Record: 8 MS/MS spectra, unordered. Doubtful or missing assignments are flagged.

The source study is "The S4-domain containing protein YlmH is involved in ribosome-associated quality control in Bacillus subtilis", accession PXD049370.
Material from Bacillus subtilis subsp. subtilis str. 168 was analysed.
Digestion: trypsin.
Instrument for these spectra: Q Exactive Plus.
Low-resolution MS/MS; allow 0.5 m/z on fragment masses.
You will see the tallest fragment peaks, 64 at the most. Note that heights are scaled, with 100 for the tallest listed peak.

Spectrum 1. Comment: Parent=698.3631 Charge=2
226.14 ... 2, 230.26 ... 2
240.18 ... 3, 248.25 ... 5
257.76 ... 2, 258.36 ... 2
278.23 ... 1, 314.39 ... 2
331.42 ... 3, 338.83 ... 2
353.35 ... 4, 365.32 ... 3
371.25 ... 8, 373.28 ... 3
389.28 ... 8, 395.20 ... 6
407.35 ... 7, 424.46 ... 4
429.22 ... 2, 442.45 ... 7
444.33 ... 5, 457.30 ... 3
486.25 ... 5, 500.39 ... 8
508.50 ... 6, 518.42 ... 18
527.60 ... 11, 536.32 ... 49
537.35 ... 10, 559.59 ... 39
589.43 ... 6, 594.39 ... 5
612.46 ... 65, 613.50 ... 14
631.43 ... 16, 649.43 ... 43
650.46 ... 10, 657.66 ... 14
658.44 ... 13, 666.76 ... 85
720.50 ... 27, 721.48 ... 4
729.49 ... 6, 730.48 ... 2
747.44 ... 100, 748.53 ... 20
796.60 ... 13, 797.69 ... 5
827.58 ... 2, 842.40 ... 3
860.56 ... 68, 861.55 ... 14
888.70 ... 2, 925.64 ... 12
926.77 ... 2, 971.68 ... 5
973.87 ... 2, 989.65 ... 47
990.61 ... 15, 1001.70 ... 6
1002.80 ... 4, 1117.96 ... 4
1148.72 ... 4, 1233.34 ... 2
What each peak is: 248.25 = y2 +TK | 395.20 = y3 +M[+15.9949] | 508.50 = y4 +L | 747.44 = y7 +APA | 860.56 = y8 +I | 989.65 = y9 +E | 559.59 = y10²⁺ +K | 407.35 = b3 +YN[+0.9840]K | 536.32 = b4 +E | 649.43 = b5 +I | 720.50 = b6 +A | 1001.70 = b9 +PAL | 1148.72 = b10 +M[+15.9949] | 230.26 = y2-H2O | 729.49 = y7-H2O | 365.32 = y7-H2O²⁺ | 971.68 = y9-H2O | 389.28 = b3-H2O | 518.42 = b4-H2O | 631.43 = b5-H2O | 537.35 = b4 iso1 | 650.46 = b5 iso1 | 721.48 = b6 iso1 | 748.53 = y7 iso1 | 861.55 = y8 iso1 | 990.61 = y9 iso1 | 1002.80 = b9 iso1
Putative IDs:
#1 YN[+0.9840]KEIAPALM[+15.9949]TK	0.95
Bond coverage: 8 of 11; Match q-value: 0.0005; From protein: Large ribosomal subunit protein uL5 (rplE, P12877); Taxon: Bacillus subtilis; Order not fixed by the main ion series: Y1-N2, P7-A8, T11-K12

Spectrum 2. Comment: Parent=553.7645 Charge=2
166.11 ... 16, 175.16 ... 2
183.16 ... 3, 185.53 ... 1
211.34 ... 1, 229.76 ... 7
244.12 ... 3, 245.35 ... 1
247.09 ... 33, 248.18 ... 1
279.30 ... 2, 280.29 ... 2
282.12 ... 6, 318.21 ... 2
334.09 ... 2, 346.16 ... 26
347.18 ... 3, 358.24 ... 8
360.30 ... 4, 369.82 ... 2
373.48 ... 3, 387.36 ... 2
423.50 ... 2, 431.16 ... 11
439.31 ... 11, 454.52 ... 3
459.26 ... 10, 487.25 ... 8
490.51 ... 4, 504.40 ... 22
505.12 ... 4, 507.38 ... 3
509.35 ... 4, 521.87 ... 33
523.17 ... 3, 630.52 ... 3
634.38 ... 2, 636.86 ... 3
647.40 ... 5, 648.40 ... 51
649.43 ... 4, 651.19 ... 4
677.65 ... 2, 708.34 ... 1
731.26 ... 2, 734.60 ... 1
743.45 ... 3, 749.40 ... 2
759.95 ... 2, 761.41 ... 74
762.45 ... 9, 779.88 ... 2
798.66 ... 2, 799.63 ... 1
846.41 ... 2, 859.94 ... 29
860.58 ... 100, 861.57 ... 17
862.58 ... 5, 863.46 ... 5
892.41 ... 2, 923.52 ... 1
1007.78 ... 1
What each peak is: no assignments
Putative IDs: none found

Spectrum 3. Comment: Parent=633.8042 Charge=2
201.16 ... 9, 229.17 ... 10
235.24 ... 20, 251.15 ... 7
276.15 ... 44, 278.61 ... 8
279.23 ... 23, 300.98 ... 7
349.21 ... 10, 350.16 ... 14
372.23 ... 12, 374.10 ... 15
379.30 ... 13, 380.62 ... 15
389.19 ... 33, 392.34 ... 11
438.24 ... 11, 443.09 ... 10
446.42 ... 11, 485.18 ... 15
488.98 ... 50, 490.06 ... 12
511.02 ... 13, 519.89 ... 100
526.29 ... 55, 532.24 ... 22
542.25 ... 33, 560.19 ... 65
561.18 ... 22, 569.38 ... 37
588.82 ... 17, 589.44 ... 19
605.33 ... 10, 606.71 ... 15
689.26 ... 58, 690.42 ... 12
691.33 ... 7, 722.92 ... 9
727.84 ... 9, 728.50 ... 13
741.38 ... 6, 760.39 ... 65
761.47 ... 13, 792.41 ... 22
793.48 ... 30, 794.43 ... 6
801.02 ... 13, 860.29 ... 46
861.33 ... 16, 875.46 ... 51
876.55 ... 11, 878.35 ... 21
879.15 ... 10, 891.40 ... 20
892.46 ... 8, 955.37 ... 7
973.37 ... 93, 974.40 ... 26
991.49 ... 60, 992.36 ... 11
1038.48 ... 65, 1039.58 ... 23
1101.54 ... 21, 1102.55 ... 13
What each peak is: 276.15 = y2 +KQ[+0.9840] | 389.19 = y3 +I | 526.29 = y4 +H | 689.26 = y5 +Y | 760.39 = y6 +A | 875.46 = y7 +D | 438.24 = y7²⁺ | 1038.48 = y8 +Y | 519.89 = y8²⁺ | 569.38 = y9²⁺ +V | 229.17 = b2 +EV | 741.38 = b6 | 878.35 = b7 +H | 991.49 = b8 +I | 372.23 = y3-NH3 | 374.10 = b3-H2O | 1101.54 = b9-H2O | 201.16 = a2 | 560.19 = b5-H2O or b9²⁺ | 690.42 = y5 iso1 | 761.47 = y6 iso1 | 876.55 = y7 iso1 | 879.15 = b7 iso1 | 992.36 = b8 iso1 | 1039.58 = y8 iso1
Putative IDs:
#1 EVYDAYHIKQ[+0.9840]	0.99
Bond coverage: 8 of 9; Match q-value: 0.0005; From protein: Ribosomal RNA small subunit methyltransferase I (rsmI, P37544); Taxon: Bacillus subtilis; Order not fixed by the main ion series: K9-Q10

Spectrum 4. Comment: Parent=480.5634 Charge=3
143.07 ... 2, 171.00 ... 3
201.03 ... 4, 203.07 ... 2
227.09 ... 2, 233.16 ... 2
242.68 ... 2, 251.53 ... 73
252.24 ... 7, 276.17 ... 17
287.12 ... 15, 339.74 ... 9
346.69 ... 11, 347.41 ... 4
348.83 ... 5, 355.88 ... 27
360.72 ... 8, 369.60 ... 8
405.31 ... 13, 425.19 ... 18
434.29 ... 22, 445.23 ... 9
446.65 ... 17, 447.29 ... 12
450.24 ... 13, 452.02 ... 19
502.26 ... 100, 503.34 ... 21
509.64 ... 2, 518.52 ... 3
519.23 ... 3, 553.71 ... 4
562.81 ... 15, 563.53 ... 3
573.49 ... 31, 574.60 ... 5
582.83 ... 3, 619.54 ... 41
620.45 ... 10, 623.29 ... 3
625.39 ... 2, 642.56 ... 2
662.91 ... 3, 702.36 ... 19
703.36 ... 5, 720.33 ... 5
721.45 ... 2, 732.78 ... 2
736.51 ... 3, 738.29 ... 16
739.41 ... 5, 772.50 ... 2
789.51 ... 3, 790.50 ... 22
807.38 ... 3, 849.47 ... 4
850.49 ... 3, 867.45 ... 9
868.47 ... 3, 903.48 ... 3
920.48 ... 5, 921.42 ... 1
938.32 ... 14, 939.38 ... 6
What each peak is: 276.17 = y2 +TR | 405.31 = y3 +E | 502.26 = y4 +P | 251.53 = y4²⁺ | 573.49 = y5 +A | 287.12 = y5²⁺ | 702.36 = y6 +E | 562.81 = y10²⁺ | 619.54 = y11²⁺ +I | 662.91 = y12²⁺ +S | 203.07 = b2 +N[+0.9840]S | 625.39 = b6 | 738.29 = b7 +I | 369.60 = b7²⁺ | 867.45 = b8 +E | 434.29 = b8²⁺ | 938.32 = b9 +A | 518.52 = b10²⁺ +P | 582.83 = b11²⁺ +E | 720.33 = b7-H2O | 425.19 = b8-H2O²⁺ | 503.34 = y4 iso1 | 574.60 = y5 iso1 | 703.36 = y6 iso1 | 721.45 = b7-H2O iso1 | 739.41 = b7 iso1 | 868.47 = b8 iso1 | 939.38 = b9 iso1
Putative IDs:
#1 N[+0.9840]SIDHGIEAPETR	0.98
Bond coverage: 9 of 12; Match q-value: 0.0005; From protein: Chemotaxis protein CheA (cheA, P29072); Taxon: Bacillus subtilis; Order not fixed by the main ion series: D4-G6, T12-R13

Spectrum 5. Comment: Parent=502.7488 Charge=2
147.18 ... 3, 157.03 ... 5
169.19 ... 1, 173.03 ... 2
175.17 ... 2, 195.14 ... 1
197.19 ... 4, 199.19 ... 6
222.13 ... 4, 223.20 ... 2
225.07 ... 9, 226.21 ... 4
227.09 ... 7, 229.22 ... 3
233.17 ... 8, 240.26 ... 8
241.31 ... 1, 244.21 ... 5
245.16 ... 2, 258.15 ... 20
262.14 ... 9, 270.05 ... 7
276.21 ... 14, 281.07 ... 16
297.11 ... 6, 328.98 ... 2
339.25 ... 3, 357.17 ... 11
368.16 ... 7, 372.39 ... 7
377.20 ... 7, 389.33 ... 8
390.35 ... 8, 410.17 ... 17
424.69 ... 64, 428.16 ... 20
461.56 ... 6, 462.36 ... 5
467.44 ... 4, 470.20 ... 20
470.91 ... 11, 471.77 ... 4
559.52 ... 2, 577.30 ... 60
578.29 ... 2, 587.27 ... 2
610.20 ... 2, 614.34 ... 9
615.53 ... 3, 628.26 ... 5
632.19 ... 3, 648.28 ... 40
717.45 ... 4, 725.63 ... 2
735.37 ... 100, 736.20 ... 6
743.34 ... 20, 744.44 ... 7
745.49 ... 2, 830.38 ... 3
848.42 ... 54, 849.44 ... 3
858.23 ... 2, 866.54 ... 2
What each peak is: 147.18 = y1 +K | 262.14 = y2 +D | 377.20 = y3 +D | 577.30 = y5 +AQ[+0.9840] | 648.28 = y6 +A | 735.37 = y7 +S | 368.16 = y7²⁺ | 848.42 = y8 +I | 424.69 = y8²⁺ | 157.03 = b2 +GV | 270.05 = b3 +I | 357.17 = b4 +S | 428.16 = b5 +A | 628.26 = b7 +AQ[+0.9840] | 743.34 = b8 +D | 858.23 = b9 +D | 244.21 = y2-H2O | 339.25 = b4-H2O | 410.17 = b5-H2O | 578.29 = y5 iso1 | 736.20 = y7 iso1 | 744.44 = b8 iso1 | 849.44 = y8 iso1
Putative IDs:
#1 GVISAAQ[+0.9840]DDK	0.98
Bond coverage: 7 of 9; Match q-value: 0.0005; From protein: Ribosomal large subunit pseudouridine synthase B (rluB, P35159); Taxon: Bacillus subtilis; Order not fixed by the main ion series: G1-V2, A6-Q7

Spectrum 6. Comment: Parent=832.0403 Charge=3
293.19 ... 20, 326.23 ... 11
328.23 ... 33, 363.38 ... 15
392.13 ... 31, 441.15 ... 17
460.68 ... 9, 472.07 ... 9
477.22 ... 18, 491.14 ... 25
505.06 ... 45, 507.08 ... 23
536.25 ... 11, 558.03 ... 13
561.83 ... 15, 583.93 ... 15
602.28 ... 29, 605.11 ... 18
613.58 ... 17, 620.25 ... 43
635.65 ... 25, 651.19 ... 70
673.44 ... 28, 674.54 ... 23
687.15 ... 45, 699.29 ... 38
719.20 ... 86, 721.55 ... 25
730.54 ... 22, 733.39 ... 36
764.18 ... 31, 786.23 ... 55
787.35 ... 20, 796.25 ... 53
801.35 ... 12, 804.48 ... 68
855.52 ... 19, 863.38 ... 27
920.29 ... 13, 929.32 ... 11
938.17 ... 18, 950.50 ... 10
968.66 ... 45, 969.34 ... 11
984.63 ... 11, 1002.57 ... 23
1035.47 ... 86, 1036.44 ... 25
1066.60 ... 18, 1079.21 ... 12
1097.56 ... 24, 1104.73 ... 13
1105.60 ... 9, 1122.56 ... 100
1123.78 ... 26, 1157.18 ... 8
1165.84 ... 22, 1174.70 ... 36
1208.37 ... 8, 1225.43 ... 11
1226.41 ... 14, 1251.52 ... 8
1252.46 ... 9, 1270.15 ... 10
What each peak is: 363.38 = y3 +SEK | 491.14 = y4 +Q | 620.25 = y5 +E | 863.38 = y7 +NE | 920.29 = y8 +G | 460.68 = y8²⁺ | 1035.47 = y9 +N[+0.9840] | 1122.56 = y10 +S | 561.83 = y10²⁺ | 635.65 = y11²⁺ +F | 699.29 = y12²⁺ +Q | 764.18 = y13²⁺ +E | 855.52 = b8 | 968.66 = b9 +I | 1097.56 = b10 +E | 1225.43 = b11 +Q | 613.58 = b11²⁺ | 687.15 = b12²⁺ +F | 730.54 = b13²⁺ +S | 938.17 = b17²⁺ | 1002.57 = b18²⁺ +E | 1066.60 = b19²⁺ +Q | 1174.70 = b21²⁺ +SE | 602.28 = y5-H2O | 950.50 = b9-H2O | 721.55 = b13-H2O²⁺ | 1036.44 = y9 iso1
Putative IDs:
#1 ATEHITMAIEQFSN[+0.9840]GNEEQSEK	0.98
Bond coverage: 12 of 21; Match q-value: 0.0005; From protein: Methyl-accepting chemotaxis protein McpB (mcpB, P39215); Taxon: Bacillus subtilis; Order not fixed by the main ion series: A1-A8, N16-E17, S20-E21

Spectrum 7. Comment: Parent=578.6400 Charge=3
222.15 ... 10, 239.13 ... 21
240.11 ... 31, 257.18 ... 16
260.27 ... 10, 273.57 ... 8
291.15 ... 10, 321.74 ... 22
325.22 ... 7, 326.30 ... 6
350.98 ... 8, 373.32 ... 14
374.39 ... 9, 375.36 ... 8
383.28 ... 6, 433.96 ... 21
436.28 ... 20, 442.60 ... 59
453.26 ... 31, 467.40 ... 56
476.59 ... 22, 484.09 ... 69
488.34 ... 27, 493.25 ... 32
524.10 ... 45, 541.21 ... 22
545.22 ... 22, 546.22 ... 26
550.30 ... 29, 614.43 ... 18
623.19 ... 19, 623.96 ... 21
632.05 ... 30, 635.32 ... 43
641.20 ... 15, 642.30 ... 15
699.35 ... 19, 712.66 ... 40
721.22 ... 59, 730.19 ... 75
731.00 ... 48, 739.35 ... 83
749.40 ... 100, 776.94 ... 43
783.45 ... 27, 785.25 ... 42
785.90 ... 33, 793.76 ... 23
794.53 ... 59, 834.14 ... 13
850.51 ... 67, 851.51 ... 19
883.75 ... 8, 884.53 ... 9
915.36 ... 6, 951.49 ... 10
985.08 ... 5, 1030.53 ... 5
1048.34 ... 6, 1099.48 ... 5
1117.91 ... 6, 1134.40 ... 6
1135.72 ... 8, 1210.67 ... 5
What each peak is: 260.27 = y2 +LK | 373.32 = y3 +I | 488.34 = y4 +D | 635.32 = y5 +F | 749.40 = y6 +N | 850.51 = y7 +T | 951.49 = y8 +T | 476.59 = y8²⁺ | 641.20 = y11²⁺ +QSN[+0.9840] | 739.35 = y13²⁺ +PV | 257.18 = b2 +KQ | 453.26 = b4 +PV | 291.15 = b5²⁺ +Q | 783.45 = b7 +SN[+0.9840] | 884.53 = b8 +T | 442.60 = b8²⁺ | 493.25 = b9²⁺ +T | 1099.48 = b10 +N | 550.30 = b10²⁺ | 623.96 = b11²⁺ +F | 794.53 = b14²⁺ +DIL | 239.13 = b2-H2O | 240.11 = b2-NH3 | 436.28 = b4-NH3 | 383.28 = b7-H2O²⁺ | 433.96 = b8-H2O²⁺ | 851.51 = y7 iso1
Putative IDs:
#1 KQPVQSN[+0.9840]TTNFDILK	0.65
#2 KQPVQ[+0.9840]SNTTNFDILK	0.35
From protein: Cell cycle protein GpsB (gpsB, P0CI74); Taxon: Bacillus subtilis

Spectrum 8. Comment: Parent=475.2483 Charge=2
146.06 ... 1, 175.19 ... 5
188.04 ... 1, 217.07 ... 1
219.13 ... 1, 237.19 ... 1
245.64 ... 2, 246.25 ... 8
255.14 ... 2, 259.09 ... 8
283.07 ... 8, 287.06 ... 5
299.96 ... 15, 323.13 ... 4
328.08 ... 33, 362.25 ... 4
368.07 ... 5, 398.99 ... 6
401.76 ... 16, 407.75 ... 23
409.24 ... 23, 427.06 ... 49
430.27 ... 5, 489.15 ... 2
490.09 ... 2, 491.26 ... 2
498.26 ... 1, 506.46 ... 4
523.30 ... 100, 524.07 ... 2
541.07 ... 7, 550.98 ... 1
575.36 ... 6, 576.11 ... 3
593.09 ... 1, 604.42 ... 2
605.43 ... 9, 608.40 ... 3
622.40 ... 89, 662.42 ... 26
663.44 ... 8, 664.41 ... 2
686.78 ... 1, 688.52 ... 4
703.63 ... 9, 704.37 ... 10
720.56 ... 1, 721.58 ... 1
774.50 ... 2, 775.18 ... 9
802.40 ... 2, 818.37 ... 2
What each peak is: 175.19 = y1 +R | 246.25 = y2 +A | 523.30 = y4 +NY | 622.40 = y5 +V | 328.08 = b2 +[+27.9949]-WL | 427.06 = b3 +V | 704.37 = b5 +NY | 775.18 = b6 +A | 605.43 = y5-NH3 | 299.96 = a2 | 409.24 = y3 or b3-H2O
Putative IDs:
#1 [+27.9949]-WLVNYAR	0.90
Bond coverage: 4 of 6; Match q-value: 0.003; From protein: Small ribosomal subunit protein uS7 (rpsG, P21469); Taxon: Bacillus subtilis; Order not fixed by the main ion series: W1-L2, N4-Y5